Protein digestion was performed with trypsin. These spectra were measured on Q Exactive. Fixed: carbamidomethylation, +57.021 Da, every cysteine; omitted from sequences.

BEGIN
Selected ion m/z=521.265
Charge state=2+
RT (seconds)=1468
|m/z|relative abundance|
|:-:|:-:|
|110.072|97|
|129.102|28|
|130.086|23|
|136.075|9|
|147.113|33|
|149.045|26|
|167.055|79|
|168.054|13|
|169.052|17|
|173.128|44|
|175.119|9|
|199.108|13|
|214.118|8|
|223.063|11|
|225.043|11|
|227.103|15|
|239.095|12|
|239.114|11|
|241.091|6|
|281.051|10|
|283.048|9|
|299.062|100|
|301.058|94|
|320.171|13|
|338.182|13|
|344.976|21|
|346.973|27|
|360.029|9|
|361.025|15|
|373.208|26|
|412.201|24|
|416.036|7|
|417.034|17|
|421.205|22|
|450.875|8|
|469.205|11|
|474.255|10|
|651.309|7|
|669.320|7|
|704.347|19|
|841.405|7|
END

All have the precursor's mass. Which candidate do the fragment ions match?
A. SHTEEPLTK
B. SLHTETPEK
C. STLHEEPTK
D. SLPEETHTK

Pick B, SLHTETPEK.

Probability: 0.99
Identified fragments:
- imm(H), 110.072
- y1-H2O+, 129.102
- y1-NH3+, 130.086
- y1+, 147.113
- a2+, 173.128
- b3-H2O+, 320.171
- b3+, 338.182
- y3+, 373.208
- y7-H2O++, 412.201
- y7++, 421.205
- int HTET, 469.205
- y4+, 474.255
- b6-H2O+, 651.309
- b6+, 669.320
- y6+, 704.347
- y7+, 841.405